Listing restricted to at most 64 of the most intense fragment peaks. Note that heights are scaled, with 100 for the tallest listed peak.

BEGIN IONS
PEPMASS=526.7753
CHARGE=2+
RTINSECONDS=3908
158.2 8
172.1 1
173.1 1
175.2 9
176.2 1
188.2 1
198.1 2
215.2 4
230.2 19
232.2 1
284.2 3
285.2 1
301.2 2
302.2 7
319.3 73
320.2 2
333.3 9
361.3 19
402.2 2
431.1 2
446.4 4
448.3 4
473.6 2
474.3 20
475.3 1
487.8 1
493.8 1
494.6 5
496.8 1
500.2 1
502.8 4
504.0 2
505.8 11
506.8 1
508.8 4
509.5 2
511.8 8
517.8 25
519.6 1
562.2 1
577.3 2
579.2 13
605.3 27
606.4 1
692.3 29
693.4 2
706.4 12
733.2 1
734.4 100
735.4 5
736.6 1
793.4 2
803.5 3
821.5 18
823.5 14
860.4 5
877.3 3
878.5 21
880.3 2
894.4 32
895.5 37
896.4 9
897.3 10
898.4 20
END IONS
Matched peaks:
b4	734.4
y3	319.3
y6	692.3
b3	605.3
precursor-H2O++	517.8
b6	878.5
b2	474.3
b1	361.3
b5	821.5
y5	579.2
a4	706.4
a1	333.3
y1	175.2
y1-NH3	158.2
y3-NH3	302.2
b4 isotope	735.4
b6-H2O	860.4
y4	448.3
y2-NH3	215.2
a2	446.4
b5-H2O	803.5
y6 isotope	693.4
a3	577.3
b3 isotope	606.4
b2 isotope	475.3
Likeliest peptide: (+229.16)-MLMESGR
Match probability: 99%
Alternative assignments: none close
Modifications: a TMT 6/10/11-plex tag on the N-terminus; Chemical formula: C40[13C]4H78N11[15N]O13S2; Monoisotopic mass: 1051.5357 Da; Precursor error: +0.3 ppm; Cleavages seen: 6 of 6; Neutral mass: 1051.536 Da

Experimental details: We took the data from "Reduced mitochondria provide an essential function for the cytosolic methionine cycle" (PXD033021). Species sampled: Paratrimastix pyriformis. Peptides were produced with trypsin as the protease. For these measurements the instrument was Orbitrap Fusion and fragmentation was done by CID. Fragments were measured at unit resolution, so match them within 0.5 m/z.